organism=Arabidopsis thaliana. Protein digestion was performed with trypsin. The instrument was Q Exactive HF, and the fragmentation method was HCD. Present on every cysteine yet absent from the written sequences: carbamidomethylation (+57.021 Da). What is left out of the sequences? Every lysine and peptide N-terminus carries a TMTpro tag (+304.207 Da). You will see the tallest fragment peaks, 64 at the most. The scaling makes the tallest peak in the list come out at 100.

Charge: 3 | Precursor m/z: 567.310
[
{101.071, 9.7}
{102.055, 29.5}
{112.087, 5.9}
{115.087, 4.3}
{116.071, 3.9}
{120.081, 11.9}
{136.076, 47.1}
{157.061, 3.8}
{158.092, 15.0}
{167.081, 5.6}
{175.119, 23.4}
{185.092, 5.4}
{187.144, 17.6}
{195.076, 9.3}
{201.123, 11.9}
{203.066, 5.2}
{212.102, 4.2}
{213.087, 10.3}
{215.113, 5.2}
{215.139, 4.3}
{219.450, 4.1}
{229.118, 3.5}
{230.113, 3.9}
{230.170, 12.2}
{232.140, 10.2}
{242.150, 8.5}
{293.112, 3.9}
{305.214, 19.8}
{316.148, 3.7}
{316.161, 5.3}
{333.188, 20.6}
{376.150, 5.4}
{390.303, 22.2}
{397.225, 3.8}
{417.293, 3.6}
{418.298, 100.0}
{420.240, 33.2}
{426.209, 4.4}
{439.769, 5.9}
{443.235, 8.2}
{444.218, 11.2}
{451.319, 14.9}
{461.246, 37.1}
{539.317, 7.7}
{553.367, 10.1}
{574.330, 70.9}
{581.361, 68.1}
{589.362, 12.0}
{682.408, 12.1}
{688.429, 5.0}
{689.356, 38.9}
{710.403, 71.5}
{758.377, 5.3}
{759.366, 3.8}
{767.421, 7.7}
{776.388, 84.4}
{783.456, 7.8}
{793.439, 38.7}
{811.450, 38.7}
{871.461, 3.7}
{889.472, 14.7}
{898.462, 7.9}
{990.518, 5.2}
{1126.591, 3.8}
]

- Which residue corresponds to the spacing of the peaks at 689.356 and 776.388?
  They sit 87.032 apart, and that matches serine (S) (residue mass 87.032).

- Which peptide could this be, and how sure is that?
  LYETLSDIQTGR
Reliability: 99%

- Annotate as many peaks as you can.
  101.07 → immonium Q
102.06 → immonium E
112.09 → immonium R-17
136.08 → immonium Y
158.09 → y1-17
175.12 → y1
187.14 → TL-28 internal
201.12 → LS internal
203.07 → SD internal
212.10 → QT-18 internal
215.11 → y2-17
215.14 → TL internal
229.12 → DI internal
230.11 → QT internal
232.14 → y2
242.15 → IQ internal
293.11 → YE internal
305.21 → intact tag
316.15 → LSD internal
316.16 → y3-17
333.19 → y3
390.30 → a1
418.30 → b1
443.24 → y4-18
444.22 → y4-17
461.25 → y4
553.37 → a2
574.33 → y5
581.36 → b2
682.41 → a3
689.36 → y6
710.40 → b3
758.38 → y7-18
759.37 → y7-17
776.39 → y7
783.46 → a4
793.44 → b4-18
811.45 → b4
871.46 → y8-18
889.47 → y8
990.52 → y9
1126.59 → b7

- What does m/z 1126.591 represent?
  Ion b7 is the peak at m/z 1126.591: the first 7 residues (LYETLSD), charge 1+.

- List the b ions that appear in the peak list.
  b1, b2, b3, b4 and b7.

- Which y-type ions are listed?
  y1, y2, y3, y4, y5, y6, y7, y8 and y9.